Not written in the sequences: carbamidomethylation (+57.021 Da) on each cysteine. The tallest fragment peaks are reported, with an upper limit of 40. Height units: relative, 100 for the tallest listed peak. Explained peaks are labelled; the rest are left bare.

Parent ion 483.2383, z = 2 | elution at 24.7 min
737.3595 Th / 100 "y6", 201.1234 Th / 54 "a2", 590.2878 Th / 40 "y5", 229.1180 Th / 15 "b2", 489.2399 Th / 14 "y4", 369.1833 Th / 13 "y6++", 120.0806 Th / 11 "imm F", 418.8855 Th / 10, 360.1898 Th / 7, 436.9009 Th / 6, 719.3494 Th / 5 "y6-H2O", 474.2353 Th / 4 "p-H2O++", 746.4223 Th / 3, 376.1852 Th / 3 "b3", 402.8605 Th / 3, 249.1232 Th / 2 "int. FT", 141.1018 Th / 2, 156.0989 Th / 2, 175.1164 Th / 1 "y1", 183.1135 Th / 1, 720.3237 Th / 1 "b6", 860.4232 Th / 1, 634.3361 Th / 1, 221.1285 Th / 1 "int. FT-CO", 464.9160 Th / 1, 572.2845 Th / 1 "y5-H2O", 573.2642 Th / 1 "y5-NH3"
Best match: DIFTENAR
Confidence in the match: confident
Modified residues: none; Elemental formula: C41H64N12O15; Calculated monoisotopic mass: 964.4614 Da; Cleavages seen: 5 of 7; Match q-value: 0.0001; Protein's organism: Actinidia chinensis; Order taken from the database: D1-I2, E5-N6

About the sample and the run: Species of origin: Actinidia chinensis. Sample conditions: material: extracellular vesicles from pollen; treatment: germinated pollen; medium: germination medium (10% sucrose, boric acid, calcium nitrate). Proteins were digested with trypsin. MS/MS acquired on TripleTOF 6600.